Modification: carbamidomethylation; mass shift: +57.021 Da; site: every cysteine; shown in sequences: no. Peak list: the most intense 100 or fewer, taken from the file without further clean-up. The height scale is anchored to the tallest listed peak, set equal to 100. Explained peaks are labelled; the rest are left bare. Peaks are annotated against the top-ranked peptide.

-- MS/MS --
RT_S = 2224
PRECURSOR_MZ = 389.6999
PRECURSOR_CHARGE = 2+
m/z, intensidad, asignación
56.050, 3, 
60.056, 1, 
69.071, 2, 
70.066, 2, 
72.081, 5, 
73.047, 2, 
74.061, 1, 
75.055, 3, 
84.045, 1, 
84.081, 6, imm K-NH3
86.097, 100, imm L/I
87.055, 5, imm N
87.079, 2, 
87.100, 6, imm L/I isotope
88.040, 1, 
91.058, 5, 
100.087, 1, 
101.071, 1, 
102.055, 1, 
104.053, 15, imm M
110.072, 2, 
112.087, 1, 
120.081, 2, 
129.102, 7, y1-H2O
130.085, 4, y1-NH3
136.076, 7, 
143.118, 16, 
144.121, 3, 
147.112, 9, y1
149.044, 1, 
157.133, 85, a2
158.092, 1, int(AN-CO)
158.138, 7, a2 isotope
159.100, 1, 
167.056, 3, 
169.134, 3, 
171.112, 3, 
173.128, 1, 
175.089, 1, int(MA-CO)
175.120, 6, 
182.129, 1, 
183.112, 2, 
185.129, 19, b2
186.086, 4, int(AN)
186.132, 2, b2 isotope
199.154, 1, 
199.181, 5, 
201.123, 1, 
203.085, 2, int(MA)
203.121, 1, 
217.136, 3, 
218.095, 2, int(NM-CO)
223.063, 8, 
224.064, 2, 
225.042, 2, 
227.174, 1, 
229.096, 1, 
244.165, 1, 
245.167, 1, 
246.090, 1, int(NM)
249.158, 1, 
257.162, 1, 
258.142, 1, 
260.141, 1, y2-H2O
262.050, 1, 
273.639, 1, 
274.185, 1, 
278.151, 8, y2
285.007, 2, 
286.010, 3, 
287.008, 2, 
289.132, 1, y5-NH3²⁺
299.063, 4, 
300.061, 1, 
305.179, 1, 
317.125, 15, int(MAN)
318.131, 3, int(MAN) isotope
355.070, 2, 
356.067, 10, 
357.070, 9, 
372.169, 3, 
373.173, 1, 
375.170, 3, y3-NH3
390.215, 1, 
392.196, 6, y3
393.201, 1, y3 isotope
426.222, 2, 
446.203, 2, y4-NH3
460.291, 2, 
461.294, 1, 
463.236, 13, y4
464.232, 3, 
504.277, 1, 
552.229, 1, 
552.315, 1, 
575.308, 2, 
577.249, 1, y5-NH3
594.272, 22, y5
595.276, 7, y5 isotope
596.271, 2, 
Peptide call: ALMANMK (0.99)
Formula: C32H59N9O9S2; Monoisotopic mass: 777.3877 Da; Mass error: -3.2 ppm; Share of listed intensity explained: 67%; Source protein: Translation machinery-associated protein 7 (TMA7, Q3E764); Protein positions: 42-48; Species: Saccharomyces cerevisiae; Neutral mass: 777.385 Da; Order not shown by the fragments: A1-L2

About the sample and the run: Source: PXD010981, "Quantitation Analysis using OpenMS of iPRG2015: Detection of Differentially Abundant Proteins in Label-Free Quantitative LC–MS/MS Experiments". Origin (species): Saccharomyces cerevisiae. The sample: strain: S288c (ATCC 204508); material: tryptic digest of whole cells with spiked-in protein digests; spike-in mixture: sample 1. enzyme=trypsin. Fragment spectra were generated by HCD and measured on Q Exactive.